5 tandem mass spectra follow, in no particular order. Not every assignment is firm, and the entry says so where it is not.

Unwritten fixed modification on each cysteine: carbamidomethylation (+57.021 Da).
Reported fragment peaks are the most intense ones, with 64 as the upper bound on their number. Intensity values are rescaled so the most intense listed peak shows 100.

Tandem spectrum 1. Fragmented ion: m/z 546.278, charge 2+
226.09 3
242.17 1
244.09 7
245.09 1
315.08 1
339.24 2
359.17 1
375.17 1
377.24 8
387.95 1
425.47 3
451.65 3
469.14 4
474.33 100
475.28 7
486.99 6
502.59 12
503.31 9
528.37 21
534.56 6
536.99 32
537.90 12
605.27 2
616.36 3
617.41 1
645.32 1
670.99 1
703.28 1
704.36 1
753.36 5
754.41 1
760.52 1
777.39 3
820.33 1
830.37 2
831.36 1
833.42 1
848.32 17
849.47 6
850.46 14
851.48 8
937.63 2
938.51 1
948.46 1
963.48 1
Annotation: 474.33 [y9²⁺] | 536.99 [parent-H2O²⁺] | 848.32 [b9] | 850.46 [y8] | 502.59 [y10²⁺] | 851.48 [y8 M+1] | 377.24 [y7²⁺] | 849.47 [b9 M+1] | 753.36 [y7] | 469.14 [y5-H2O] | 226.09 [y2-H2O] | 777.39 [b8] | 616.36 [y6] | 830.37 [b9-H2O] | 605.27 [b6] | 831.36 [b9-H2O M+1] | 754.41 [y7 M+1] | 617.41 [y6 M+1]
Proposed sequence: SGPPHETAAPK
Probability: 99%
PTMs: none; Protein's organism: Homo sapiens

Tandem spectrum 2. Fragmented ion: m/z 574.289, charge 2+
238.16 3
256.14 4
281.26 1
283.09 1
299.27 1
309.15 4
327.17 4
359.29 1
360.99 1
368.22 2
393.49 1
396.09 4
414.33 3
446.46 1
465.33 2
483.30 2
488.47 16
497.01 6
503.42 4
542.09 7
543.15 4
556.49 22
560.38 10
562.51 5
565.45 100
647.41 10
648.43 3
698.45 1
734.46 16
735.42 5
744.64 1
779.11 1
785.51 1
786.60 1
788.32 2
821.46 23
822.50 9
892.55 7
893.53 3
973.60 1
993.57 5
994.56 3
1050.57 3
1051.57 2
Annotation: 565.45 [parent-H2O²⁺] | 821.46 [y9] | 734.46 [y8] | 488.47 [y11-H2O²⁺] | 560.38 [y6] | 647.41 [y7] | 822.50 [y9 M+1] | 892.55 [y10] | 993.57 [y11] | 735.42 [y8 M+1] | 309.15 [b4-H2O] | 327.17 [b4] | 503.42 [y5] | 256.14 [b3] | 1050.57 [y12] | 414.33 [b5] | 893.53 [y10 M+1] | 238.16 [b3-H2O] | 648.43 [y7 M+1] | 994.56 [y11 M+1] | 483.30 [b6-H2O] | 1051.57 [y12 M+1] | 359.29 [y3]
Proposed sequence: PGTASSSGGSIAR
Probability: 99%
PTMs: none; Protein's organism: Homo sapiens

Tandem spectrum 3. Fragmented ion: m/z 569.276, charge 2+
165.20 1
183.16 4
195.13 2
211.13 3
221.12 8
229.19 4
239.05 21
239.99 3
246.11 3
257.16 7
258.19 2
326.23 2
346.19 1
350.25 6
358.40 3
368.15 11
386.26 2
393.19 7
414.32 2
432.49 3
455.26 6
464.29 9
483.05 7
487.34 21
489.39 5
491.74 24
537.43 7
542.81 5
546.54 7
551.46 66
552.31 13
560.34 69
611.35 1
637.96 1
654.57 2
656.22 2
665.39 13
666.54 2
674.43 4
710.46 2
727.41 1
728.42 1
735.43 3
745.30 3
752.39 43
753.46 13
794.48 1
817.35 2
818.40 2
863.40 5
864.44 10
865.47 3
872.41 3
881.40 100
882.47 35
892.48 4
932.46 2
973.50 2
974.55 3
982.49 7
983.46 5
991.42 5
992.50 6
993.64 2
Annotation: 881.40 [y8] | 560.34 [parent-H2O²⁺] | 551.46 [y5] | 752.39 [y7] | 882.47 [y8 M+1] | 491.74 [y9²⁺] | 239.05 [b2-H2O] | 753.46 [y7 M+1] | 665.39 [y6] | 552.31 [y5 M+1] | 368.15 [b3-H2O] | 864.44 [y8-NH3 or a8] | 464.29 [y4] | 257.16 [b2] | 393.19 [y3] | 982.49 [y9] | 455.26 [b4-H2O] | 863.40 [y8-H2O] | 991.42 [b9] | 983.46 [y9 M+1] | 892.48 [b8] | 674.43 [b6] | 735.43 [y7-NH3] | 974.55 [b9-NH3] | 745.30 [b7] | 246.11 [y2] | 973.50 [b9-H2O] | 666.54 [y6 M+1]
Proposed sequence: (+42.01)-LTESNSAM(+15.99)VK
Probability: 70%

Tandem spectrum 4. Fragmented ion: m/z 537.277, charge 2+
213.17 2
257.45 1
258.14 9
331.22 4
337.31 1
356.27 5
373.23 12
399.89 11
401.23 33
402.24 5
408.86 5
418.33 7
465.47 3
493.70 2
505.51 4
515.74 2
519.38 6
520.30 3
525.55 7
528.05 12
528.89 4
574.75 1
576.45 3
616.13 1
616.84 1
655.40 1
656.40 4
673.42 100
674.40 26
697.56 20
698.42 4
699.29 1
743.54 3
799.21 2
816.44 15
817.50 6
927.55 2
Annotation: 673.42 [y7] | 401.23 [b4] | 674.40 [y7 M+1] | 816.44 [y8] | 528.05 [parent-H2O²⁺] | 373.23 [a4] | 399.89 [y8-H2O²⁺] | 258.14 [b3] | 418.33 [y4] | 817.50 [y8 M+1] | 402.24 [b4 M+1] | 408.86 [y8²⁺] | 331.22 [y3] | 743.54 [b8] | 576.45 [y6] | 465.47 [y9²⁺] | 927.55 [b10] | 655.40 [y7-H2O]
Proposed sequence: SGLE(+14.02)PASSPSK
Probability: 90%
PTMs: methylation on E4; Protein's organism: Homo sapiens

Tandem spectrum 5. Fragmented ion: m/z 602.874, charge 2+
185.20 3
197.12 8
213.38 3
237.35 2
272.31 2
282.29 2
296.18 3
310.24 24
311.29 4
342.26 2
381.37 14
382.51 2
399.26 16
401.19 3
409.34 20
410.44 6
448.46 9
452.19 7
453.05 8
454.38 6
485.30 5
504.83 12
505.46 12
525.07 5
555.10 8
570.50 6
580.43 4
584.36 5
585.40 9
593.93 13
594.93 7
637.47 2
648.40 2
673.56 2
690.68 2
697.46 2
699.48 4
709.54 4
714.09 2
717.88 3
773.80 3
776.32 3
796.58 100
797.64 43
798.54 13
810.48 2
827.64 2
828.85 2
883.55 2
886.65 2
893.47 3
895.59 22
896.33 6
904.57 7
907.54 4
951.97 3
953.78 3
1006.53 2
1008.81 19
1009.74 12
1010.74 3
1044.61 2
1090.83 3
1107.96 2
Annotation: 796.58 [y7] | 797.64 [y7 M+1] | 310.24 [b3] | 895.59 [y8] | 409.34 [b4] | 1008.81 [y9] | 381.37 [a4] | 593.93 [parent-H2O²⁺] | 1009.74 [y9 M+1] | 504.83 [y9²⁺] | 448.46 [y8²⁺] | 197.12 [b2] | 410.44 [b4 M+1] | 570.50 [y5] | 699.48 [y6] | 1090.83 [y10-NH3] | 282.29 [a3] | 272.31 [y2]
Proposed sequence: PVIVPELGKPR
Probability: 99%
PTMs: none; Protein's organism: Homo sapiens

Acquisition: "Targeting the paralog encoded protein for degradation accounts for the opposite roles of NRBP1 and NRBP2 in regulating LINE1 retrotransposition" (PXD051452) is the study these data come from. The specimen is from Homo sapiens. Protein digestion was performed with trypsin. Low-resolution MS/MS; allow 0.5 m/z on fragment masses.